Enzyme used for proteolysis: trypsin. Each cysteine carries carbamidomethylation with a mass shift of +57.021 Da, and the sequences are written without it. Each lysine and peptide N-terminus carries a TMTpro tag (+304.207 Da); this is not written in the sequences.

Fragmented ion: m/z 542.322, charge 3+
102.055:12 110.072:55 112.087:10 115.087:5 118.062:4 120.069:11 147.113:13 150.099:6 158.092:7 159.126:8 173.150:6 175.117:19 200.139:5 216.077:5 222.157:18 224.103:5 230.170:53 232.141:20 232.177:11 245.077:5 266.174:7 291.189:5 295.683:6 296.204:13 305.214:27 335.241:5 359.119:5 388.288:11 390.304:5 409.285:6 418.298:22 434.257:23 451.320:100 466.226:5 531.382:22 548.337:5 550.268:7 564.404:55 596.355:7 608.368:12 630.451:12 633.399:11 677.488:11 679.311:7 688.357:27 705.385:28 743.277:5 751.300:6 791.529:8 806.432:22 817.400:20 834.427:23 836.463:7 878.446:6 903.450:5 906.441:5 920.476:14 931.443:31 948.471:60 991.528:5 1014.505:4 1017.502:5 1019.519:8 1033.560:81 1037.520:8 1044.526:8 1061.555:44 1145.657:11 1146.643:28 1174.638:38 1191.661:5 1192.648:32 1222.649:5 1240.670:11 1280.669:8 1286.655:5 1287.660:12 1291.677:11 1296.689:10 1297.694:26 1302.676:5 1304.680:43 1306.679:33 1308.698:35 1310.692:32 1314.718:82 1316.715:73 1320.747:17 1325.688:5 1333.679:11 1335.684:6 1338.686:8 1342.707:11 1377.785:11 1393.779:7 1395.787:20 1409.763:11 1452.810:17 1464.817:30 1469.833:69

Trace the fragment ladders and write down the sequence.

The precursor at m/z 542.322 with charge 3+ has a neutral mass of 1623.944 Da.

y ladder as read from the C-terminus, with water plus a proton (19.018) as the base:
y1 451.320: +432.302 = K(+304.21)
y2 564.404: +113.084 = L/I
y3 677.488: +113.084 = L/I
y4 791.529: +114.041 = N
Gap from the last y ion to MH+: 833.42 = a gap (residues unknown)

For the b series, read from the N-terminus and start from a proton (1.007):
b1 434.257: +433.250 = E with the terminal +304.21
b3 705.385: +271.128 = a gap consistent with D + R
b4 834.427: +129.042 = E
b5 948.471: +114.044 = N
b6 1061.555: +113.084 = L/I
b7 1174.638: +113.083 = L/I
From: last b ion; to: whole peptide (MH+ - H2O); difference: 432.30 = K(+304.21)

What the steps support is E<gap 271.128>ENLLK; they leave the rest open. Read L as L or I.

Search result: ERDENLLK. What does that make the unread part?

- RD: calculated 271.128, observed 271.128
Total: 1623.944 Da calculated, 1623.944 Da from the precursor.

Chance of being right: 99%
Ions assigned: 451.320: y1 | 1033.560: a6 | 948.471: b5 | 564.404: y2 | 1061.555: b6 | 1174.638: b7 | 931.443: b5-NH3 | 1146.643: a7 | 705.385: b3 | 305.214: cleaved tag | 688.357: b3-NH3 | 834.427: b4 | 434.257: b1 | 806.432: a4 | 817.400: b4-NH3 | 920.476: a5 | 102.055: E immonium | 677.488: y3 | 112.087: R-NH3 immonium | 791.529: y4 | 1044.526: b6-NH3 | 596.355: y7++ | 295.683: b2++ | 359.119: int DEN | 466.226: b5-NH3++